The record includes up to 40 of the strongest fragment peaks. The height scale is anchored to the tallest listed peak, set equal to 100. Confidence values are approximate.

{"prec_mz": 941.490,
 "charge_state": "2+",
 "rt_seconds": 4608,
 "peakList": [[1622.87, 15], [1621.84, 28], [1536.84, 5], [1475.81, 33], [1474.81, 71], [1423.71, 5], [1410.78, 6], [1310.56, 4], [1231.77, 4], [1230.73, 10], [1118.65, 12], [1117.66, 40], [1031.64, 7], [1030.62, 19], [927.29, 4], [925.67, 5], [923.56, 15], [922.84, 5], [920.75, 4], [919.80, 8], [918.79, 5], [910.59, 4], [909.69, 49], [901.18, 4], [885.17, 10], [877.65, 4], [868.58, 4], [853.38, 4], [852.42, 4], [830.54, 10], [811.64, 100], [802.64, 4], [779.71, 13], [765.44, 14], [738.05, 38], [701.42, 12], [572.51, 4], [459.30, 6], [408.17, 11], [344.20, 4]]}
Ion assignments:
408.17	b3
459.30	y4
572.51	y5
701.42	y6
738.05	y13^2
765.44	b6
802.64	y14-H2O^2
811.64	y14^2
830.54	y7
852.42	b7
885.17	y15^2
925.67	y8-H2O
1030.62	y9
1031.64	y9+i
1117.66	y10
1118.65	y10+i
1230.73	y11
1231.77	y11+i
1310.56	b11
1423.71	b12
1474.81	y13
1475.81	y13+i
1536.84	b13
1621.84	y14
1622.87	y14+i
Proposed peptide: IM(ox)FPM(ox)ISSLEELLQAK - confident
Modifications: oxidation on M2 and oxidation on M5
Formula: C84H140N18O26S2
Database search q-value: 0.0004
From protein: Phosphoenolpyruvate-protein phosphotransferase (ptsI, Q183J1)
Residues: 387-402
Organism: Clostridioides difficile
Neutral mass: 1880.965 Da

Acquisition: Origin (species): Clostridioides difficile 630. Cytosolic protein from sonicated cells, 14N sample mixed 1:1 with 15N heavy standard, SDS-PAGE with 10 gel slices, in-gel trypsin digestion, iRT peptides; nanoLC C18 80 min gradient, LTQ Orbitrap Velos Pro, top-20 DDA. Sample conditions: strain: 630Δerm; material: cells; extract: cytosolic protein fraction; medium: brain heart infusion (BHI) complex medium; time: early stationary phase; internal standard: 15N-labelled cells grown on 15N-CDCM. Digestion protease: trypsin. Fragmentation by CID; spectra measured on LTQ Orbitrap Velos. Low-resolution MS/MS; allow 0.5 m/z on fragment masses.